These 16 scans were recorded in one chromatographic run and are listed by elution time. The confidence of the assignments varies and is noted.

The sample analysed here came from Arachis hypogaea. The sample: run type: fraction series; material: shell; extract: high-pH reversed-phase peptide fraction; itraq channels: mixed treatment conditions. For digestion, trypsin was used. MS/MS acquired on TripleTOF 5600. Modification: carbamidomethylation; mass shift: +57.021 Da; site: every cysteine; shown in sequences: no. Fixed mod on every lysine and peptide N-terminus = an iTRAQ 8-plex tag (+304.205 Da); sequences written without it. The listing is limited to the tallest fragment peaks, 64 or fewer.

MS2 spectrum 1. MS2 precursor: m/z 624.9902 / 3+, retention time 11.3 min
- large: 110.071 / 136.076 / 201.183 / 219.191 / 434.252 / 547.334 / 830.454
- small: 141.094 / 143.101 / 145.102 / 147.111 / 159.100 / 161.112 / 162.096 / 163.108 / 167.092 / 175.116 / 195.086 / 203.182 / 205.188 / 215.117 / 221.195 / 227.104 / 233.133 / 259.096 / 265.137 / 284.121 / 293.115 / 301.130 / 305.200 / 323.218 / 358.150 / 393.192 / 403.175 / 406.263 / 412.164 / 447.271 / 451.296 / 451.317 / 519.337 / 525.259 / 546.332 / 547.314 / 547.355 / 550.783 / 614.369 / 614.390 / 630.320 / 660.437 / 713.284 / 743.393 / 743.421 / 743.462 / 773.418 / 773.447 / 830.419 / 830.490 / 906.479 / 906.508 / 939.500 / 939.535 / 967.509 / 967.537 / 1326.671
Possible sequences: {"ELPEGHYEYK": "secure"}
Theoretical neutral mass: 1871.9879 Da; Share of listed intensity explained: 52%; Cleavages seen: 8 of 9; Order taken from the database: P3-E4
Peaks accounted for: 451.317 y1; 614.390 y2; 743.421 y3; 906.479 y4; 550.783 y6^2; 1326.671 y8; 434.252 b1; 547.334 b2; 773.447 b4; 830.454 b5; 967.509 b6; 630.320 b8^2; 406.263 a1; 519.337 a2; 167.092 internal-GH-CO; 195.086 internal-GH; 227.104 internal-PE; 284.121 internal-PEG; 293.115 internal-YE; 301.130 internal-HY; 358.150 internal-GHY; 713.284 internal-PEGHYE; 110.071 immonium H; 136.076 immonium Y

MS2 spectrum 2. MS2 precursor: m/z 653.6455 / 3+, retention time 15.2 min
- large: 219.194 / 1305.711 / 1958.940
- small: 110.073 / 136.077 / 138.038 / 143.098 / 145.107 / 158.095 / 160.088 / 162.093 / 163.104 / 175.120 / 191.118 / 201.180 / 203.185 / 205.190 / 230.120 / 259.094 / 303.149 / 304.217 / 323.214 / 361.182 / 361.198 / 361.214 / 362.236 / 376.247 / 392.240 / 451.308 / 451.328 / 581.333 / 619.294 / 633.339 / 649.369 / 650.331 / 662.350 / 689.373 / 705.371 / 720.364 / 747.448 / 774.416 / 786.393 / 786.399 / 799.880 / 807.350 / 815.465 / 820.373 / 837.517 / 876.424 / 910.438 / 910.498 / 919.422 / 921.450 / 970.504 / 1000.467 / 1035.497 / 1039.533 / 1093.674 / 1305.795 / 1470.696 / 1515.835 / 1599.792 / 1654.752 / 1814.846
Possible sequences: {"ANYRDDLSTEEWR": "probable"}
Theoretical neutral mass: 1957.9437 Da; Share of listed intensity explained: 25%; Cleavages seen: 5 of 12; Order taken from the database: N2-L7, S8-T9
Peaks accounted for: 175.120 y1; 361.198 y2; 619.294 y4; 807.350 y6; 376.247 b1; 799.880 b11^2; 158.095 y1-NH3; 1958.940 precursor; 136.077 immonium Y

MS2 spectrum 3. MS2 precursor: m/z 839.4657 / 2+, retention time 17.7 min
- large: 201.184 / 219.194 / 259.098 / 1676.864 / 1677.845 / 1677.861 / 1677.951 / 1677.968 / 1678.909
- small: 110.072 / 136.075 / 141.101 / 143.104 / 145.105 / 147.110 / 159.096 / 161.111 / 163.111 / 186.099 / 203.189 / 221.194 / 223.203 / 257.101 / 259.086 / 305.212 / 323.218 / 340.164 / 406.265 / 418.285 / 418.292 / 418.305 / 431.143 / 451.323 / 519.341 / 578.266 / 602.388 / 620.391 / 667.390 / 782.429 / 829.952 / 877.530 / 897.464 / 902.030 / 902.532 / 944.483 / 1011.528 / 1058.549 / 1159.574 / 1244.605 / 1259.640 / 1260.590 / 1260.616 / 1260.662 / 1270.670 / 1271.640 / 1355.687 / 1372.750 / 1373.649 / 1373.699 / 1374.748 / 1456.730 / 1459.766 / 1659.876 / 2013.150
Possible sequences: {"LTTFEDSEK": "probable"}
Theoretical neutral mass: 1676.9082 Da; Share of listed intensity explained: 15%; Cleavages seen: 6 of 8; Order taken from the database: F4-E5, S7-E8
Peaks accounted for: 451.323 y1; 667.390 y3; 782.429 y4; 1058.549 y6; 1159.574 y7; 1260.616 y8; 418.292 b1; 519.341 b2; 620.391 b3; 1011.528 b6; 602.388 b3-H2O; 305.212 cleaved tag

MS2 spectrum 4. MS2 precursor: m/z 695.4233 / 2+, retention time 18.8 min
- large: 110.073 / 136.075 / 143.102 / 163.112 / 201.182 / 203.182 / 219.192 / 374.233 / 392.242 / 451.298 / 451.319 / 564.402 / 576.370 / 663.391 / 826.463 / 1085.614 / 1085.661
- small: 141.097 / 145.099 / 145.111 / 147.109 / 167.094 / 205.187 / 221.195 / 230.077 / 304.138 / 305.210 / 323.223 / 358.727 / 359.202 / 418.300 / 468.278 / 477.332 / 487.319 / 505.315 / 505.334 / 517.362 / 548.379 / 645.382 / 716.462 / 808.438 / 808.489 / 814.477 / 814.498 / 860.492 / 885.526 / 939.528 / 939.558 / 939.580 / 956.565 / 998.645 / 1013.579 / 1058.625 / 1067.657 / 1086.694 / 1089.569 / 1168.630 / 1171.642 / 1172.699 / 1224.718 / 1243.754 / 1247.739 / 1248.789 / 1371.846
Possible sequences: {"SLASYIK": "secure"}
Theoretical neutral mass: 1388.8489 Da; Share of listed intensity explained: 29%; Cleavages seen: 6 of 6; Order taken from the database: none
Peaks accounted for: 451.319 y1; 564.402 y2; 814.498 y4; 885.526 y5; 392.242 b1; 505.334 b2; 576.370 b3; 663.391 b4; 826.463 b5; 939.558 b6; 487.319 b2-H2O; 645.382 b4-H2O; 808.438 b5-H2O; 477.332 a2; 548.379 a3; 136.075 immonium Y

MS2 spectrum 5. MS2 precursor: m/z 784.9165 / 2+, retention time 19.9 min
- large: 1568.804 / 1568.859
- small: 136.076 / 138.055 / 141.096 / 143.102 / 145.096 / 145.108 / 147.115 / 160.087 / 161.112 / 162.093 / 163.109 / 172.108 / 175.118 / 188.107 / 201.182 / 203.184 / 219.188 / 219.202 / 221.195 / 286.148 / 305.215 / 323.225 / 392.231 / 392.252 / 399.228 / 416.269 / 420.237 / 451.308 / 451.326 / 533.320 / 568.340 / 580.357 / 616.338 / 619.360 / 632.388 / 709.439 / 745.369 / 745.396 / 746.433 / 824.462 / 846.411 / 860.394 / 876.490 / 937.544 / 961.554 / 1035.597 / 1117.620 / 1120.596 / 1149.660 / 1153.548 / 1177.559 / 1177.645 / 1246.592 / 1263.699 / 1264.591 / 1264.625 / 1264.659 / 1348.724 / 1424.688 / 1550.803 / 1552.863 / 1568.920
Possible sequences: {"SGFIDEAELQR": "probable"}
Theoretical neutral mass: 1567.8149 Da; Share of listed intensity explained: 13%; Cleavages seen: 6 of 10; Order taken from the database: G2-I4, A7-E8, L9-Q10
Peaks accounted for: 175.118 y1; 416.269 y3; 616.338 y5; 745.396 y6; 860.394 y7; 392.252 b1; 824.462 b5; 1153.548 b8; 286.148 y2-NH3; 399.228 y3-NH3; 568.340 a3; 305.215 cleaved tag

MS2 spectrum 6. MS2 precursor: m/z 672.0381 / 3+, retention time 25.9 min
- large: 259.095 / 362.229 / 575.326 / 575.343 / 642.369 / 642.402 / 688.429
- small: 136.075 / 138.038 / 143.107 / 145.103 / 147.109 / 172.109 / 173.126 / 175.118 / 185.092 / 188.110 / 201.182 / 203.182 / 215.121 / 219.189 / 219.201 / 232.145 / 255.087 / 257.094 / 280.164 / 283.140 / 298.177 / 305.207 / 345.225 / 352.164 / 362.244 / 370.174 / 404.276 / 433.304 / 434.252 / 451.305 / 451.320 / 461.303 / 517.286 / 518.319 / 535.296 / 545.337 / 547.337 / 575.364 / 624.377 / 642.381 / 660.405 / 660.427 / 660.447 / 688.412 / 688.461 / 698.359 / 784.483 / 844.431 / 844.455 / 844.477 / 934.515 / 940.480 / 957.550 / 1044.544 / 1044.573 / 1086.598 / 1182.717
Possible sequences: {"GVGGLPGQSLSDPSIIGR": "uncertain", "GVGGLPGQSLSDPSLIGR": "uncertain"}
Peaks accounted for for the leading candidate: 175.118 y1; 232.145 y2; 345.225 y3; 545.337 y5; 642.402 y6; 844.455 y8; 957.550 y9; 1044.573 y10; 362.229 b1; 461.303 b2; 518.319 b3; 575.343 b4; 688.429 b5; 624.377 y6-H2O; 433.304 a2; 280.164 internal-PSI-H2O; 283.140 internal-PGQ; 298.177 internal-PSI; 370.174 internal-PGQS

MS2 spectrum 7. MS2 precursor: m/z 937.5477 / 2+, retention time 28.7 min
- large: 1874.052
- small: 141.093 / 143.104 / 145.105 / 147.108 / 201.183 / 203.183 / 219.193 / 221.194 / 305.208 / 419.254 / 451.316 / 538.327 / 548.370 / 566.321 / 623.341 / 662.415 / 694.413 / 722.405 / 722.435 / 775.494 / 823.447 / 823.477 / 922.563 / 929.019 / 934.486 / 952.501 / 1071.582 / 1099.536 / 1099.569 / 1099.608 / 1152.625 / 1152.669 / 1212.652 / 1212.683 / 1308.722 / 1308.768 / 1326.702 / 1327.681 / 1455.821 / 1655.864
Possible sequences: {"NFGVTEFINPK": "secure"}
Theoretical neutral mass: 1873.0559 Da; Share of listed intensity explained: 82%; Cleavages seen: 9 of 10; Order taken from the database: T5-E6
Peaks accounted for: 451.316 y1; 548.370 y2; 662.415 y3; 775.494 y4; 922.563 y5; 1455.821 y10; 419.254 b1; 566.321 b2; 623.341 b3; 722.405 b4; 952.501 b6; 1099.569 b7; 1212.652 b8; 1326.702 b9; 934.486 b6-H2O; 538.327 a2; 694.413 a4; 929.019 precursor-NH3^2; 1874.052 precursor

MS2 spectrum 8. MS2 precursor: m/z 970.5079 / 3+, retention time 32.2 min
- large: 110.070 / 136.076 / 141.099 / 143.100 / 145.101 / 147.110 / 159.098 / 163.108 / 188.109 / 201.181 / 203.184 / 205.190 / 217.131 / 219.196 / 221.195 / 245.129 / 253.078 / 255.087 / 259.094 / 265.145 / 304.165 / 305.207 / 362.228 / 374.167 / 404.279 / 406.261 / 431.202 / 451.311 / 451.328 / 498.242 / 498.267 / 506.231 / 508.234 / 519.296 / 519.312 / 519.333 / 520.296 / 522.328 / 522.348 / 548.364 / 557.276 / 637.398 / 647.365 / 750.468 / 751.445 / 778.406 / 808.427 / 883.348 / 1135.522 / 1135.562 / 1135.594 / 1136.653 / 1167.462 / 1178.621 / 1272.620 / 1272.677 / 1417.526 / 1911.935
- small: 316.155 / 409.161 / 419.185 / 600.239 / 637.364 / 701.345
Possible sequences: {"VNQMIEDHEPFEGESLLDAK": "probable"}
Theoretical neutral mass: 2908.4738 Da; Share of listed intensity explained: 13%; Cleavages seen: 5 of 19; Order taken from the database: N2-E12, G13-L16, L17-D18
Peaks accounted for: 451.311 y1; 522.348 y2; 750.468 y4; 1136.653 y8; 404.279 b1; 110.070 immonium H

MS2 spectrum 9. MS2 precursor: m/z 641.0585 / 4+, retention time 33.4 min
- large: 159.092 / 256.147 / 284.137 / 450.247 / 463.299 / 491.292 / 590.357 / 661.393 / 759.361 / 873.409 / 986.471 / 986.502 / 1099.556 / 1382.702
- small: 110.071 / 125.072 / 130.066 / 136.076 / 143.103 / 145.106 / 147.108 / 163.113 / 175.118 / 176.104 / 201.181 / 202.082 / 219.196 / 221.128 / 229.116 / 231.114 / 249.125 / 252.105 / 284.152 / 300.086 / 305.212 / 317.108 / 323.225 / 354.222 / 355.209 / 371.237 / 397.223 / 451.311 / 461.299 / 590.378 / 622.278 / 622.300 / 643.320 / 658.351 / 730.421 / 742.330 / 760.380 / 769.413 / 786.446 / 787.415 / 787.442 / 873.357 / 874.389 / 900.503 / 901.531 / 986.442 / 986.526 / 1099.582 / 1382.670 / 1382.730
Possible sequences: {"WVASNDSDPWILNHGDFQR": "secure"}
Theoretical neutral mass: 2560.2402 Da; Share of listed intensity explained: 56%; Cleavages seen: 12 of 18; Order taken from the database: S4-D8, G15-D16, F17-Q18
Peaks accounted for: 175.118 y1; 450.247 y3; 622.300 y5; 759.361 y6; 873.409 y7; 986.471 y8; 1099.556 y9; 643.320 y10^2; 1382.702 y11; 986.442 y17^2; 491.292 b1; 590.357 b2; 661.393 b3; 742.330 y6-NH3; 730.421 b4-H2O; 463.299 a1; 202.082 internal-SN; 284.137 internal-PW; 317.108 internal-SND; 397.223 internal-PWI; 110.071 immonium H; 159.092 immonium W; 305.212 cleaved tag

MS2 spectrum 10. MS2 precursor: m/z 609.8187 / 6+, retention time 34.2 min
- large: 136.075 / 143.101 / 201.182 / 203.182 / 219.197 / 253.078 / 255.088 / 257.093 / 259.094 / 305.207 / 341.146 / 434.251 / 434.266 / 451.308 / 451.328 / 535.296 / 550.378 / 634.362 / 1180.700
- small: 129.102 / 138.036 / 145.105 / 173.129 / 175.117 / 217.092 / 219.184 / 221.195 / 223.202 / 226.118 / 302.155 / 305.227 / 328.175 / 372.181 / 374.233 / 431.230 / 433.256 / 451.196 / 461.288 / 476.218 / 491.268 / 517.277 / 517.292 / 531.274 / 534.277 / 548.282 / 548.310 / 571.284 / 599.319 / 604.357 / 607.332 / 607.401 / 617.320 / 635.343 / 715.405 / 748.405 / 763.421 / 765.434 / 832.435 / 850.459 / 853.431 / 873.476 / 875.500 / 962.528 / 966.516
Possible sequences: {"ENSLKPQDYEGGTFTVSNLGGPFGVK": "uncertain"}
Peaks accounted for: 451.308 y1; 550.378 y2; 607.401 y3; 434.251 b1; 748.405 b4; 1180.700 b5; 607.332 a3; 136.075 immonium Y; 305.207 cleaved tag

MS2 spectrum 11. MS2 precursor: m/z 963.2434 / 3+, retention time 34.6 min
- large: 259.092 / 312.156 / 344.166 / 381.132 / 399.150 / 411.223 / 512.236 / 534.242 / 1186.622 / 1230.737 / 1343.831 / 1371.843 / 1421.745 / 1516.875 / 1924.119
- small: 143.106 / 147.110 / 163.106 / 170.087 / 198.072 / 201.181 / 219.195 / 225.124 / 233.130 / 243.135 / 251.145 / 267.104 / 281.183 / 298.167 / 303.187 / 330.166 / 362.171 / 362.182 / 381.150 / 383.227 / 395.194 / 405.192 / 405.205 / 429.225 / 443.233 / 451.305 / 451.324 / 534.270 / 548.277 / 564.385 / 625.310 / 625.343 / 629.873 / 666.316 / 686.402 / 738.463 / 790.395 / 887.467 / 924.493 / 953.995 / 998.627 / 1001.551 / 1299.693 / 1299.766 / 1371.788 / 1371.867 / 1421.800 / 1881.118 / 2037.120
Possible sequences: {"KGFGPYLPPAEEAAISSLK": "probable"}
Theoretical neutral mass: 2886.6623 Da; Share of listed intensity explained: 14%; Cleavages seen: 6 of 18; Order taken from the database: K1-G4, P5-Y6, P8-A14, S16-L18
Peaks accounted for: 451.324 y1; 738.463 y4; 1516.875 y12; 998.627 b4; 629.873 b6^2; 1371.843 b7; 2037.120 b14; 1343.831 a7

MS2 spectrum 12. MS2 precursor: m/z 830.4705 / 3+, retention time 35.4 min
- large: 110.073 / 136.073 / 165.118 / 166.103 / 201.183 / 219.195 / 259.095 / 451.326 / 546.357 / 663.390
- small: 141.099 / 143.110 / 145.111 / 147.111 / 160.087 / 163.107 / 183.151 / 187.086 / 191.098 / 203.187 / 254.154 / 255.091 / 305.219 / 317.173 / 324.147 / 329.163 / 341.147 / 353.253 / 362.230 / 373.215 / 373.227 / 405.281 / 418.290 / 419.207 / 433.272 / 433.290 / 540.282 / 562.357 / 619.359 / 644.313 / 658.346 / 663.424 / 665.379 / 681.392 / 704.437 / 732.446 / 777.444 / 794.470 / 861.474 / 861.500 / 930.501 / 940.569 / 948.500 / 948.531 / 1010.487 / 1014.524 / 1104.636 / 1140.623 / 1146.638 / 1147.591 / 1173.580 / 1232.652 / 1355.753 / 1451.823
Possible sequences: {"GAIWESPTPLGLSNVPDK": "probable"}
Theoretical neutral mass: 2488.3787 Da; Share of listed intensity explained: 27%; Cleavages seen: 8 of 17; Order taken from the database: P7-V15, P16-D17
Peaks accounted for: 451.326 y1; 663.390 y3; 362.230 b1; 433.272 b2; 546.357 b3; 732.446 b4; 861.474 b5; 948.500 b6; 373.227 y4-NH3^2; 930.501 b6-H2O; 405.281 a2; 704.437 a4

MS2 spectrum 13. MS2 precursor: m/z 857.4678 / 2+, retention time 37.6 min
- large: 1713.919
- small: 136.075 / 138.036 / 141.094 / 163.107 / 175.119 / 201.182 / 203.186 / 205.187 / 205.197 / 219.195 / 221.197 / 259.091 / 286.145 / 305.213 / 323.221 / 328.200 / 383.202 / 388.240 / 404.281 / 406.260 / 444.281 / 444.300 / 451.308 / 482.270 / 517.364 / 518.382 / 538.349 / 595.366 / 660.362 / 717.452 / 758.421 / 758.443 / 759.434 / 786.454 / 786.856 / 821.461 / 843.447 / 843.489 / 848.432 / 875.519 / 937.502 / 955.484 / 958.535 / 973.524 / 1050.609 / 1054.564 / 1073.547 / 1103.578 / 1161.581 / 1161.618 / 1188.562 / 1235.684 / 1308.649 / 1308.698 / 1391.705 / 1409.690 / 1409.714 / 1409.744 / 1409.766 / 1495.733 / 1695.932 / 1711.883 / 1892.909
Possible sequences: {"TFGMDVVSEVGLR": "probable"}
Theoretical neutral mass: 1712.9074 Da; Share of listed intensity explained: 42%; Cleavages seen: 7 of 12; Order taken from the database: G3-M4, D5-V6, S8-E9, V10-L12
Peaks accounted for: 175.119 y1; 444.300 y4; 660.362 y6; 759.434 y7; 973.524 y9; 1161.581 y11; 1308.649 y12; 406.260 b1; 955.484 b6; 1054.564 b7; 328.200 y3-NH3; 1713.919 precursor; 305.213 cleaved tag

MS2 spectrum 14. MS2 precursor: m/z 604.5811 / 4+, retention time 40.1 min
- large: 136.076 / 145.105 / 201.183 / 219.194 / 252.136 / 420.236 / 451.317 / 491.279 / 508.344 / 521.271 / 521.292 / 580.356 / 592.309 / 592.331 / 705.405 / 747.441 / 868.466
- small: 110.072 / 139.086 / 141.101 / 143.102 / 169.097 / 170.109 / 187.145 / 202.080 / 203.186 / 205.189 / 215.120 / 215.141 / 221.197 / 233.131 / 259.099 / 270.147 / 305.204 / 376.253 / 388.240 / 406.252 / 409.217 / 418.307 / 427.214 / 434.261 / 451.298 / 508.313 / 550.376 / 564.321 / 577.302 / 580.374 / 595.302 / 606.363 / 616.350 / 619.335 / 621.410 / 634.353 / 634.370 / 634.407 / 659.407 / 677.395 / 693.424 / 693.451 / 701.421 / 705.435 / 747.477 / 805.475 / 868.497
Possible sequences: {"TDAIYPATLETISNIGK": "probable"}
Theoretical neutral mass: 2414.3518 Da; Share of listed intensity explained: 34%; Cleavages seen: 7 of 16; Order taken from the database: P6-I15
Peaks accounted for: 451.317 y1; 508.344 y2; 406.252 b1; 521.292 b2; 592.331 b3; 705.405 b4; 868.466 b5; 805.475 y5-NH3; 564.321 a3; 252.136 internal-PAT-H2O; 270.147 internal-PAT; 136.076 immonium Y

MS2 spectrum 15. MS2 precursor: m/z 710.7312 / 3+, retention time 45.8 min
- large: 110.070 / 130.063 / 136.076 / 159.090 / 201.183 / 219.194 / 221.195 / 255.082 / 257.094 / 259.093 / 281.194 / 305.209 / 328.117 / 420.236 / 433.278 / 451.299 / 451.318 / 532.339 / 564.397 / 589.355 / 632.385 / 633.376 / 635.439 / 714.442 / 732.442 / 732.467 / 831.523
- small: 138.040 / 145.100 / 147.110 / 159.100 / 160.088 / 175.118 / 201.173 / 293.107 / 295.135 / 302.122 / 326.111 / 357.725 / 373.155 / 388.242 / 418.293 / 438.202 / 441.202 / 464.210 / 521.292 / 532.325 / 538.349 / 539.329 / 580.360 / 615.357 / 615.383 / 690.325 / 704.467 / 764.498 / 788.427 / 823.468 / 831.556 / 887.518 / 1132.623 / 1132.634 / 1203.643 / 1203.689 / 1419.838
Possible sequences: {"QVTVVWDAYEAIK": "secure"}
Theoretical neutral mass: 2129.1982 Da; Share of listed intensity explained: 36%; Cleavages seen: 10 of 12; Order taken from the database: W6-D7, Y9-E10
Peaks accounted for: 451.318 y1; 564.397 y2; 635.439 y3; 433.278 b1; 532.339 b2; 633.376 b3; 732.467 b4; 831.523 b5; 1132.634 b7; 1203.689 b8; 615.383 b3-H2O; 714.442 b4-H2O; 136.076 immonium Y; 159.090 immonium W

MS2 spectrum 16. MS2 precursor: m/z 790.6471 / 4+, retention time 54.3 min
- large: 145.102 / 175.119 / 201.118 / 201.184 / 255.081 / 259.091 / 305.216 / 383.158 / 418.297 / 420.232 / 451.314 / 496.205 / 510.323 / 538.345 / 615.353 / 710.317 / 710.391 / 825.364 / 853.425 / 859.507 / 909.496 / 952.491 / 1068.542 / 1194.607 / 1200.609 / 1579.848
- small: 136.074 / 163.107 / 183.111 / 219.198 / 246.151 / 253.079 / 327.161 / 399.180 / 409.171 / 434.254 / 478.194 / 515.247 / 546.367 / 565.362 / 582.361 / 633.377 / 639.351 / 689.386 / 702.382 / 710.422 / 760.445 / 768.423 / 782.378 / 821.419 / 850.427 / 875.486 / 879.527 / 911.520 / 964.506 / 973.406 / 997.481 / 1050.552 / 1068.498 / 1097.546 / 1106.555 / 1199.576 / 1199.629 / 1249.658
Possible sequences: {"DSQNTFAMLTTFNEVDMTNLMK": "probable"}
Theoretical neutral mass: 3158.5548 Da; Share of listed intensity explained: 16%; Cleavages seen: 7 of 21; Order taken from the database: S2-T5, L9-L20
Peaks accounted for: 451.314 y1; 582.361 y2; 420.232 b1; 850.427 b5; 997.481 b6; 1068.542 b7; 1199.576 b8; 305.216 cleaved tag